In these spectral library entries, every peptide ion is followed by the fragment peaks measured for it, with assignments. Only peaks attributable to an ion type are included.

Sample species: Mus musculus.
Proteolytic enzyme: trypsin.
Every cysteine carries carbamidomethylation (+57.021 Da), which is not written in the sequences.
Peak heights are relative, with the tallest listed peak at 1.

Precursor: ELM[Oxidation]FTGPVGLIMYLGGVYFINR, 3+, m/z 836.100
1) 925.488[1.000] [y8]
2) 136.076[0.614] [imm. Y]
3) 120.081[0.380] [imm. F]
4) 868.468[0.369] [y7]
5) 712.380[0.358] [y5]
6) 1038.574[0.306] [y9]
7) 1061.528[0.226] [b10]
8) 948.446[0.218] [b9]
9) 175.118[0.195] [y1]
10) 372.158[0.194] [b3-H2O]
11) 1332.675[0.192] [y11]
12) 1201.634[0.191] [y10]
13) 620.271[0.160] [b5-H2O]
14) 549.308[0.149] [y4]
15) 104.053[0.128] [imm. M]
16) 1305.661[0.102] [b12]
17) 295.110[0.097] [internal M[Oxidation]F]
18) 267.114[0.092] [internal M[Oxidation]F-CO]
19) 1174.612[0.090] [b11]
20) 930.445[0.083] [b9-H2O]
21) 811.443[0.079] [y6]
22) 891.417[0.075] [b8]
23) 102.055[0.072] [a1]
24) 228.134[0.072] [internal IN]
25) 143.117[0.071] [internal GL-CO]
26) 402.243[0.071] [y3]
27) 227.174[0.065] [internal LI]
28) 199.179[0.058] [internal LI-CO]
29) 272.134[0.057] [y2-NH3]
30) 171.111[0.057] [internal GL]
Conf.: 0.99

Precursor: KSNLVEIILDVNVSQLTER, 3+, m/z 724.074
1) 733.383[1.000] [y6]
2) 784.455[0.562] [b7]
3) 946.494[0.532] [y8]
4) 897.540[0.399] [b8]
5) 1125.652[0.328] [b10]
6) 832.452[0.262] [y7]
7) 671.372[0.222] [b6]
8) 646.352[0.180] [y5]
9) 175.119[0.180] [y1]
10) 1160.590[0.177] [y10]
11) 518.293[0.163] [y4]
12) 405.209[0.148] [y3]
13) 229.118[0.135] [internal VE]
14) 342.203[0.125] [internal LVE]
15) 214.118[0.120] [internal VN]
16) 1045.564[0.113] [y9]
17) 186.124[0.093] [internal VN-CO]
18) 187.108[0.090] [internal VS]
19) 929.469[0.089] [y8-NH3]
20) 1010.627[0.086] [b9]
21) 1273.673[0.080] [y11]
22) 1143.562[0.080] [y10-NH3]
23) 215.103[0.051] [internal DV]
24) 449.275[0.050] [b8^2+]
25) 1224.717[0.049] [b11]
26) 199.180[0.049] [internal II-CO]
27) 304.161[0.046] [y2]
28) 201.123[0.046] [internal VE-CO]
29) 715.371[0.046] [y6-H2O]
30) 443.260[0.045] [b4]
31) 227.176[0.045] [internal II]
32) 629.326[0.044] [y5-NH3]
33) 392.731[0.043] [b7^2+]
34) 315.167[0.042] [y5-NH3^2+]
35) 719.417[0.042] [b13^2+]
36) 767.436[0.041] [b7-NH3]
37) 1028.540[0.040] [y9-NH3]
38) 563.330[0.039] [b10^2+]
39) 455.286[0.039] [internal LVEI]
40) 329.146[0.038] [internal DVN]
41) 766.447[0.037] [b7-H2O]
42) 216.098[0.037] [internal SQ]
43) 716.358[0.036] [y6-NH3]
44) 442.228[0.033] [internal LDVN]
45) 1256.641[0.032] [y11-NH3]
Conf.: 0.99

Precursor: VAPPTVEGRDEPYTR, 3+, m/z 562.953
1) 710.346[1.000] [y12^2+]
2) 506.251[0.721] [y13^3+]
3) 758.871[0.451] [y13^2+]
4) 473.899[0.305] [y12^3+]
5) 661.818[0.296] [y11^2+]
6) 488.236[0.208] [y8-H2O^2+]
7) 175.119[0.174] [y1]
8) 143.117[0.150] [a2]
9) 171.113[0.141] [b2]
10) 536.284[0.140] [y4]
11) 497.242[0.136] [y8^2+]
12) 611.294[0.117] [y10^2+]
13) 136.075[0.098] [imm. Y]
14) 665.321[0.098] [y5]
15) 794.384[0.059] [y14^2+]
16) 701.834[0.056] [y12-NH3^2+]
17) 750.359[0.054] [y13-NH3^2+]
18) 173.128[0.047] [internal TV-CO]
19) 199.107[0.046] [internal PT]
20) 169.097[0.043] [internal AP]
21) 201.122[0.041] [internal TV]
22) 102.055[0.040] [imm. E]
23) 701.342[0.039] [y12-H2O^2+]
24) 195.112[0.032] [internal PP]
25) 167.117[0.032] [internal PP-CO]
Conf.: 0.99